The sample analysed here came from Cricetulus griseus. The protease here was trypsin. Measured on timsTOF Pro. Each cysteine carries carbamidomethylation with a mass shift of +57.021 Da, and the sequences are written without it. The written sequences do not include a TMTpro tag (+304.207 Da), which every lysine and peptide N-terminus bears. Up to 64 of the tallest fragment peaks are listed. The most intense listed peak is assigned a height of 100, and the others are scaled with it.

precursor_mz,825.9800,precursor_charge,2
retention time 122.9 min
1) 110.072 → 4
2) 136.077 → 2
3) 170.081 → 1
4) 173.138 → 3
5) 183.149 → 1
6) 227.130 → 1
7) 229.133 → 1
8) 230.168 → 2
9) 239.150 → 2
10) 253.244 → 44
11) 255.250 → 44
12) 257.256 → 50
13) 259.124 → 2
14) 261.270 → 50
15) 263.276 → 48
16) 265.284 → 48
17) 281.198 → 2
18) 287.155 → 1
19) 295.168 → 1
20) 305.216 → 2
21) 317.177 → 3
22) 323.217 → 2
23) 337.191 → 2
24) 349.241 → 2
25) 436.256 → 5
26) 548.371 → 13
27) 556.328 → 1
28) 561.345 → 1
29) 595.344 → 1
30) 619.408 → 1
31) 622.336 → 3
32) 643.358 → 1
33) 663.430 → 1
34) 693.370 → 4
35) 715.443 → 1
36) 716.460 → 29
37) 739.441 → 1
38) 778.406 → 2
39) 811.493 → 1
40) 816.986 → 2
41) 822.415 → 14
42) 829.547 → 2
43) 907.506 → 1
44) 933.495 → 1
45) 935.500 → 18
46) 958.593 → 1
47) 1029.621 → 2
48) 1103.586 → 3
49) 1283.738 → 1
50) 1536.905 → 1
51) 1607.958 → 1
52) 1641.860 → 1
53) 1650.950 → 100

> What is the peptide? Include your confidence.
MWAEIPAPK
Confidence: very strong, 99%

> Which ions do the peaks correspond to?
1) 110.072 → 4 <?>
2) 136.077 → 2 <?>
3) 170.081 → 1 <?>
4) 173.138 → 3 <?>
5) 183.149 → 1 <?>
6) 227.130 → 1 <?>
7) 229.133 → 1 <?>
8) 230.168 → 2 <?>
9) 239.150 → 2 <?>
10) 253.244 → 44 <?>
11) 255.250 → 44 <?>
12) 257.256 → 50 <?>
13) 259.124 → 2 <?>
14) 261.270 → 50 <?>
15) 263.276 → 48 <?>
16) 265.284 → 48 <?>
17) 281.198 → 2 <?>
18) 287.155 → 1 <?>
19) 295.168 → 1 <?>
20) 305.216 → 2 <cleaved tag>
21) 317.177 → 3 <?>
22) 323.217 → 2 <?>
23) 337.191 → 2 <?>
24) 349.241 → 2 <?>
25) 436.256 → 5 <b1>
26) 548.371 → 13 <y2>
27) 556.328 → 1 <?>
28) 561.345 → 1 <?>
29) 595.344 → 1 <?>
30) 619.408 → 1 <y3>
31) 622.336 → 3 <b2>
32) 643.358 → 1 <?>
33) 663.430 → 1 <?>
34) 693.370 → 4 <b3>
35) 715.443 → 1 <?>
36) 716.460 → 29 <y4>
37) 739.441 → 1 <?>
38) 778.406 → 2 <?>
39) 811.493 → 1 <?>
40) 816.986 → 2 <precursor-H2O++>
41) 822.415 → 14 <b4>
42) 829.547 → 2 <y5>
43) 907.506 → 1 <a5>
44) 933.495 → 1 <?>
45) 935.500 → 18 <b5>
46) 958.593 → 1 <y6>
47) 1029.621 → 2 <y7>
48) 1103.586 → 3 <b7>
49) 1283.738 → 1 <?>
50) 1536.905 → 1 <?>
51) 1607.958 → 1 <?>
52) 1641.860 → 1 <?>
53) 1650.950 → 100 <precursor>